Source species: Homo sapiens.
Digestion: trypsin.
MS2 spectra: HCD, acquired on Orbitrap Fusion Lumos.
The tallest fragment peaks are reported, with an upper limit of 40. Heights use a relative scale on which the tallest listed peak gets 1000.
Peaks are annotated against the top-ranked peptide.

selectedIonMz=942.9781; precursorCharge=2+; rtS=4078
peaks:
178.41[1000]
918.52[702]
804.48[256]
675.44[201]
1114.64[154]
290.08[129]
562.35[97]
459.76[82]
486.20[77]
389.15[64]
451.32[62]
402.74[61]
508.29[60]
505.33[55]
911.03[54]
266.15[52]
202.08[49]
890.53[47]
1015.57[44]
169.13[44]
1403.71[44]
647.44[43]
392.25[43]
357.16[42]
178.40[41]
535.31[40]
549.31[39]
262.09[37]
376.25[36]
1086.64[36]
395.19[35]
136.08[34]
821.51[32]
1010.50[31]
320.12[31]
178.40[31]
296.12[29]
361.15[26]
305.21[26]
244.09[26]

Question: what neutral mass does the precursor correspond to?
1883.942 Da, calculated as (m/z − 1.00728) × 2.

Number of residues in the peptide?
Its length is 14 residues.

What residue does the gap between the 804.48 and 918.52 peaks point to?
It works out to 114.04, which fits asparagine (N) (residue mass 114.04).

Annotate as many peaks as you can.
imm(Y) (136.08), internal SN (202.08), internal EN (244.09), internal C[Carbamidomethyl]E-CO (262.09), internal C[Carbamidomethyl]E (290.08), y2 (296.12), whole tag (305.21), internal PVC[Carbamidomethyl] (357.16), internal VC[Carbamidomethyl]E (389.15), b1 (392.25), internal PVC[Carbamidomethyl]E (486.20), b2 (505.33), b3 (562.35), a4 (647.44), b4 (675.44), b5 (804.48), a6 (890.53), b6 (918.52), b7 (1015.57), a8 (1086.64), b8 (1114.64), b10 (1403.71)

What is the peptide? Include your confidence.
[TMTpro]-SLGIENPVC[Carbamidomethyl]EVSNY, probability 0.90

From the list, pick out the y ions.
y2.